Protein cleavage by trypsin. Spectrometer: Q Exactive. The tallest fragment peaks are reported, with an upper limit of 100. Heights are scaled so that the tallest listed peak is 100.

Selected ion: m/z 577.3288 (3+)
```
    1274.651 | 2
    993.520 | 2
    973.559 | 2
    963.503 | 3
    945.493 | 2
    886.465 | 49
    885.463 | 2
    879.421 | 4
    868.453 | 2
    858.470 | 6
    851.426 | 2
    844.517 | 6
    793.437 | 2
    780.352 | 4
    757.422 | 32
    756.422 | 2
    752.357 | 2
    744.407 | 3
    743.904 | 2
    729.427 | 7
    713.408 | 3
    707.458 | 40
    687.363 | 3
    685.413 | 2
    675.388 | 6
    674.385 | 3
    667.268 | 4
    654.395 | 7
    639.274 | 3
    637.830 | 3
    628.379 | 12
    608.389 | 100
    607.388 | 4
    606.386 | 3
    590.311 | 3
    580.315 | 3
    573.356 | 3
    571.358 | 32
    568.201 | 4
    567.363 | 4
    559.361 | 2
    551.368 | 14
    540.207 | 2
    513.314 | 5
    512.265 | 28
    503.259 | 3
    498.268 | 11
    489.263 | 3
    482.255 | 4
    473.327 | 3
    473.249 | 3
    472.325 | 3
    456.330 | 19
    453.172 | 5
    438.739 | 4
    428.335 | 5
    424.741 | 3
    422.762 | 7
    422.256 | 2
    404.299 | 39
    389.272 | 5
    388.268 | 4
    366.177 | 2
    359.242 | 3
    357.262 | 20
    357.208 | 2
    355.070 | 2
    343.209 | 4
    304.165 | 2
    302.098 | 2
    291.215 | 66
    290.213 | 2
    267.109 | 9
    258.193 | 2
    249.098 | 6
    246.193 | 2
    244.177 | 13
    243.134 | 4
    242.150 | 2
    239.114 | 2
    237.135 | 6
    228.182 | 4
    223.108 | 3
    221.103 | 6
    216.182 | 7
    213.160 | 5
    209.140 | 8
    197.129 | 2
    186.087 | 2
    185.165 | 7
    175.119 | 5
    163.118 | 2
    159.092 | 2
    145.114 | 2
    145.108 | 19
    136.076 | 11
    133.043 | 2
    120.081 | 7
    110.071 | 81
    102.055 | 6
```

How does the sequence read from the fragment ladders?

Precursor: m/z 577.3288; charge: 3+; neutral mass: 1728.965 Da.

y series, reading in from the C-terminus, initial value water plus a proton (19.018):
y1 291.215: +272.197 = K(+144.10)
y2 404.299: +113.084 = L/I
y3 551.368: +147.069 = F
y4 608.389: +57.021 = G
y5 707.458: +99.069 = V
y6 844.517: +137.059 = H
y7 973.559: +129.042 = E
y(n) 1274.651: +301.092 = maybe D + W; order not shown
MH+ exceeds the last y ion by 455.32, corresponding to a gap, not read here

b fragments, read from the N-terminus, starting with one proton (1.007):
b1 244.177: +243.170 = V with the terminal +144.10
b2 357.262: +113.085 = L/I
b3 456.330: +99.068 = V
b4 571.358: +115.028 = D
b5 628.379: +57.021 = G
b6 757.422: +129.043 = E
b7 886.465: +129.043 = E

The spectrum matches (+144.10)-VLVDGEEHVGFLK(+144.10), whose calculated mass is 1728.965 Da. The mass differences alone cannot distinguish L from I.

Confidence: 0.99
Annotation:
291.215 → y1
404.299 → y2
551.368 → y3
608.389 → y4
707.458 → y5
844.517 → y6
422.762 → y6²⁺
973.559 → y7
580.315 → y9²⁺
1274.651 → y10
637.830 → y10²⁺
687.363 → y11²⁺
743.904 → y12²⁺
244.177 → b1
357.262 → b2
456.330 → b3
571.358 → b4
628.379 → b5
757.422 → b6
886.465 → b7
512.265 → b8²⁺
590.311 → b10²⁺
868.453 → b7-H2O
503.259 → b8-H2O²⁺
216.182 → a1
428.335 → a3
729.427 → a6
858.470 → a7
185.165 → internal LV-CO
209.140 → internal HV-CO
213.160 → internal LV
237.135 → internal HV
239.114 → internal EH-CO
249.098 → internal EH-H2O
267.109 → internal EH
302.098 → internal DGE
304.165 → internal VGF
366.177 → internal EHV
453.172 → internal GEEH
102.055 → immonium E
110.071 → immonium H
120.081 → immonium F
145.108 → intact tag
744.407 → y12²⁺+i